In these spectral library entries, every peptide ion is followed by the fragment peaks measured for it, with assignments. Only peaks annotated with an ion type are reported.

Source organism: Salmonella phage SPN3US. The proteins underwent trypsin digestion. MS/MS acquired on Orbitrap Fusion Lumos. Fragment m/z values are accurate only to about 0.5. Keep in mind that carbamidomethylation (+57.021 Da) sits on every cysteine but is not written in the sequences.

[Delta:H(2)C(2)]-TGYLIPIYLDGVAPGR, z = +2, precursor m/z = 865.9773
136.09 ... 19 <immonium Y>,
175.14 ... 10 <y1>,
185.08 ... 28 <b2>,
311.21 ... 4 <y3-H2O>,
312.20 ... 6 <y3-NH3>,
320.18 ... 10 <a3>,
329.12 ... 11 <y3>,
348.12 ... 100 <b3>,
382.16 ... 5 <y4-H2O>,
400.19 ... 14 <y4>,
433.20 ... 9 <a4>,
461.13 ... 34 <b4>,
546.23 ... 4 <a5>,
556.22 ... 26 <y6 or b5-H2O>,
574.26 ... 10 <b5>,
575.28 ... 4 <b5 iso1>,
1157.49 ... 36 <y11>
P(correct): 0.85